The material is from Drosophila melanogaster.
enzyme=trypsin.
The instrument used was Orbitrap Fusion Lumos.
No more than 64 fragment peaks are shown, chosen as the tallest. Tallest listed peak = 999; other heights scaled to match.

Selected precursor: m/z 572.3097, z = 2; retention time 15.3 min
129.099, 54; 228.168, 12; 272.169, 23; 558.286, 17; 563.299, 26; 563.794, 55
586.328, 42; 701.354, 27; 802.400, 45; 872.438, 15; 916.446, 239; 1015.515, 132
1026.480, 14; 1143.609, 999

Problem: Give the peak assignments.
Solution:
- y2, 272.169
- y5, 586.328
- y6, 701.354
- y7, 802.400
- y8, 916.446
- y9, 1015.515
- b2, 228.168
- b5, 558.286
- b8, 872.438
- precursor-18^2, 563.299
- precursor-17^2, 563.794
- precursor, 1143.609

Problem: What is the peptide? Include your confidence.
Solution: KVNTDQSVPR 0.99

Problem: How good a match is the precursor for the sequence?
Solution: m/z (calc) = 572.3095; error = +0.4 ppm.